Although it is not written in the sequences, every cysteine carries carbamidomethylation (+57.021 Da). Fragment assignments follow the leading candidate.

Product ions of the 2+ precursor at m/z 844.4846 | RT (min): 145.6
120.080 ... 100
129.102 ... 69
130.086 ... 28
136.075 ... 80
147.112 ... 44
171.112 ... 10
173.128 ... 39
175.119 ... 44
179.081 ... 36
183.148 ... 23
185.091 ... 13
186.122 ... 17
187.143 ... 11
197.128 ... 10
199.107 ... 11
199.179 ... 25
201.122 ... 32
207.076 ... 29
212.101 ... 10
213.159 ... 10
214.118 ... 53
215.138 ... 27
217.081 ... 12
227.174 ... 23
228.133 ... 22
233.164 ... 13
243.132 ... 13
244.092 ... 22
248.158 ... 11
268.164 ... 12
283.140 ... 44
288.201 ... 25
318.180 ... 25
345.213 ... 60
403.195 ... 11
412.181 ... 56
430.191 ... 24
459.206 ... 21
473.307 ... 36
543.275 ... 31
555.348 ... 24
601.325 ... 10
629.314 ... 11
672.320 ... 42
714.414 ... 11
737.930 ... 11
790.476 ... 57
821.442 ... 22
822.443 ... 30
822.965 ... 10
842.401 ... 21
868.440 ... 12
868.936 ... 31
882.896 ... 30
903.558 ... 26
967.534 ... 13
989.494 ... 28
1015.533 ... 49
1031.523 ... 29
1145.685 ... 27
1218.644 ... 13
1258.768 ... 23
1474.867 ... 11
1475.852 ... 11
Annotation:
ion	m/z
y1 +K	147.11
y2 +T	248.16
y3 +P	345.21
y4 +K	473.31
y7 +GFI	790.48
y8 +L	903.56
y10 +EL	1145.69
y11 +L	1258.77
y13 +SE	1474.87
y13++	737.93
b2 +[Carbamyl]-AV	214.12
b4 +SE	430.19
b5 +L	543.28
b6 +E	672.32
y1-H2O	129.10
y1-NH3	130.09
b3-H2O	283.14
b4-H2O	412.18
a2	186.12
internal-LG	171.11
internal-PT	199.11
internal-LL-CO	199.18
internal-EL-CO	215.14
internal-SE	217.08
internal-LL	227.17
internal-EL	243.13
internal-LGF	318.18
internal-SELE	459.21
Imm-F	120.08
Proposed sequence: [Carbamyl]-AVSELELLGFIKPTK
Confidence in the match: 99%
Alternatives: none
Modified residues: carbamylation on the N-terminus; Elemental formula: C78H130N18O23; Calculated mass: 1686.9556 Da; From protein: Origin recognition complex subunit 3 (ORC3, Q9UBD5); Location: 683-697; Measured neutral mass: 1686.955 Da

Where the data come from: Organism of origin: Homo sapiens. Recorded for this sample: run type: fraction series; strain: HEK293; material: cells; dose: 1 mg peptide; fraction: 02. Proteins were digested with trypsin. Fragmentation technique: HCD.